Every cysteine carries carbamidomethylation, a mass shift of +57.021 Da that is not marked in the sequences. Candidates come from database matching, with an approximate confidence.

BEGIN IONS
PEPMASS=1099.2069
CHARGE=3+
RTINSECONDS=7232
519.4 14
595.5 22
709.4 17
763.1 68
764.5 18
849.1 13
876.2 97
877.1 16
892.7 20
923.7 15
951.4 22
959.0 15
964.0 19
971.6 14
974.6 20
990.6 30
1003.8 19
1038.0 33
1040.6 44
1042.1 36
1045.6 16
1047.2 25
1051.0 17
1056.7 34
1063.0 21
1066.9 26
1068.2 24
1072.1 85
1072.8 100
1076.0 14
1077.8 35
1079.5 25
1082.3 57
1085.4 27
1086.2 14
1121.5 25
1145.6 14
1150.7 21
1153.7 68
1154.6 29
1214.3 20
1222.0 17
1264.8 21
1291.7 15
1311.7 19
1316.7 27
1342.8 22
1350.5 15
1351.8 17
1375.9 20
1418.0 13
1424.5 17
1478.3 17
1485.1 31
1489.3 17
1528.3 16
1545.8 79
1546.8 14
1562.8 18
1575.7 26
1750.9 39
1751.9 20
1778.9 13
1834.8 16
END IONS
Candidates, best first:
#1 (carb)-QRGPIDGSWIYTQPEPYNINGETVQVYK | 85%
#2 something unlisted | 15%
Formula: C148H219N39O47; Calculated monoisotopic mass: 3294.5946 Da; Matched intensity: 46%; Bonds covered: 14 of 27; Species: Bacillus subtilis; Observed mass: 3294.599 Da; Residues whose order the peaks leave open: G3-I5, D6-S8, P14-E15, P16-Y17, I19-N20, G21-Y27
Matched peaks: 519.4 y9^2 or y4-18, 595.5 b5, 709.4 b12^2, 763.1 y13^2, 876.2 y15^2, 923.7 y8, 990.6 y17^2, 1040.6 b9, 1072.1 y18^2, 1150.7 y10, 1153.7 b10, 1154.6 b10+i, 1222.0 y20^2, 1264.8 y11, 1316.7 b11, 1485.1 y26^2, 1545.8 b13, 1546.8 b13+i, 1562.8 y27^2, 1575.7 b27^2, 1750.9 y15, 1751.9 y15+i

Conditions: This one is from Bacillus subtilis subsp. subtilis str. 168. Conditions of this sample: strain: 168 trp+; material: cells; extract: Lys-C digest; method: LTQ Orbitrap Elite, CID. Fragmentation used: CID. Fragment tolerance: 0.5 m/z.